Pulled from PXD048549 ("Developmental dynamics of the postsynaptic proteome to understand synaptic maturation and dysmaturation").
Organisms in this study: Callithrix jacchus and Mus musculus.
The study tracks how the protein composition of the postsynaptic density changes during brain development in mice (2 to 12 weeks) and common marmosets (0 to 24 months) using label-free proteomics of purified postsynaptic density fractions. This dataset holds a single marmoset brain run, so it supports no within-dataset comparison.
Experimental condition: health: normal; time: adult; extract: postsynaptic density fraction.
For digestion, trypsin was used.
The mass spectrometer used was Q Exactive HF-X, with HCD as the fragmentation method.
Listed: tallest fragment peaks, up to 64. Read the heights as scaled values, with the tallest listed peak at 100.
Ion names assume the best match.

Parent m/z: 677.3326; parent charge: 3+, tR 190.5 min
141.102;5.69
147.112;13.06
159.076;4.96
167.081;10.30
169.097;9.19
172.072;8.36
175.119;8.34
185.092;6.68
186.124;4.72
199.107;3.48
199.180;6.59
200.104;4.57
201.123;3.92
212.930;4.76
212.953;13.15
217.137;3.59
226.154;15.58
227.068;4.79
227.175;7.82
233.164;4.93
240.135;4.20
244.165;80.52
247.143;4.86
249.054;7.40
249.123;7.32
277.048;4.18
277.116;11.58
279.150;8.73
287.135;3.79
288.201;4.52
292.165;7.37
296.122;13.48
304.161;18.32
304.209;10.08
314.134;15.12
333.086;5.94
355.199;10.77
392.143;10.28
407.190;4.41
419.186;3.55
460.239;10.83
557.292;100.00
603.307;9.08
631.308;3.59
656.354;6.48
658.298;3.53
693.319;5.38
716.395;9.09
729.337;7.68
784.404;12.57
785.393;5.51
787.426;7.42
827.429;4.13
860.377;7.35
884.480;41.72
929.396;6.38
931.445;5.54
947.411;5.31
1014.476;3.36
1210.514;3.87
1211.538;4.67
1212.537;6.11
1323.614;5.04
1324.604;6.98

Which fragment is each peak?
- y1+, 175.12
- y2-NH3+, 287.14
- y2+, 304.16
- y3+, 419.19
- y5+, 603.31
- b6+, 658.30
- y6+, 716.40
- b7+, 729.34
- y7+, 787.43
- b8+, 860.38
- y8+, 884.48
- b9-H2O+, 929.40
- b9+, 947.41

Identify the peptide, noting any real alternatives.
KIDDGEAMSAQPALALDER
Certainty: 99%
Runners-up: -
Probably mixed in: YKDSAQKEEMIFEDC[+58.0055]GNVPSEPK, charge 4, m/z 676.30; its peaks: y1+ 147.11, y2+ 244.17, b2+ 292.17, b3+ 407.19, y4+ 460.24, y5+ 557.29, y6+ 656.35, b6+ 693.32, b11+ 1323.61